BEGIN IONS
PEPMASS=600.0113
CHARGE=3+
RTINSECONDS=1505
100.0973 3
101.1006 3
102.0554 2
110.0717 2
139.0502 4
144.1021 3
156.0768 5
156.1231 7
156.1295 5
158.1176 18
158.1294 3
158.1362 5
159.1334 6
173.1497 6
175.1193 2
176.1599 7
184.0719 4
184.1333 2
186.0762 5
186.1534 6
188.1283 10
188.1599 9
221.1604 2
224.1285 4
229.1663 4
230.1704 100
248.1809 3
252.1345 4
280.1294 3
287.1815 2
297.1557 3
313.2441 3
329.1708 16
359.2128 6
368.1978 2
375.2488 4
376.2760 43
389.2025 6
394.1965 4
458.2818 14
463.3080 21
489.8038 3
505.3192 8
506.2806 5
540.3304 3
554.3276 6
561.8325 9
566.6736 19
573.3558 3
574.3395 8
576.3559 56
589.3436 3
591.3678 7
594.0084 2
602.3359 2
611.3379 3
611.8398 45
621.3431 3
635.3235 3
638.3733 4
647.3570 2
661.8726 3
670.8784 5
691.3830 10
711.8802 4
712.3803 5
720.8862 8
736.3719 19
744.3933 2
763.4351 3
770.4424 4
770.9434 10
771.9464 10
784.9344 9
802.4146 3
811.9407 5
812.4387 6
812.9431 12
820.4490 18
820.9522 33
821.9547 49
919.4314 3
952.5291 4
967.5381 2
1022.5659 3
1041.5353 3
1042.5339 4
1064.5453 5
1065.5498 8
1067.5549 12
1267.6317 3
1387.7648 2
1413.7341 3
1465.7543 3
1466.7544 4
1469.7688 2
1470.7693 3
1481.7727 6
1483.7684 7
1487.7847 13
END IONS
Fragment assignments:
376.2760: y1
505.3192: y2
576.3559: y3
691.3830: y4
589.3436: y6 2+
670.8784: y7 2+
458.2818: b1
621.3431: b2
489.8038: b3 2+
554.3276: b4 2+
611.8398: b5 2+
647.3570: b6 2+
711.8802: b7 2+
802.4146: y5-H2O
661.8726: y7-H2O 2+
594.0084: p-H2O 3+
602.3359: internal K(tmt)ED
102.0554: immonium E
230.1704: cleaved tag
712.3803: b7 2+ isotope
Call: (tmt)-K(succ)YK(tmt)EDAEK(tmt)
Conf.: 0.90
Precursor error: -0.4 ppm; Explained intensity: 37%; Bond coverage: 7 of 7; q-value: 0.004; Precursor neutral mass: 1797.012 Da

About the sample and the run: Sampled organism(s): Mus musculus. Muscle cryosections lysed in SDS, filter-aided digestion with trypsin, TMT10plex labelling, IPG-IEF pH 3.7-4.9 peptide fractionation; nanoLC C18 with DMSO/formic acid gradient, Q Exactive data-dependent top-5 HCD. Sample conditions: strain: C57BL/6 background; material: tibialis anterior muscle; health: mixed: healthy and Duchenne muscular dystrophy models; multiplexed genotypes: wild type, mdx, mdx52 (3 mice each); fraction: IEF fraction 47. Proteins were digested with trypsin. Recorded with HCD fragmentation (instrument: Q Exactive).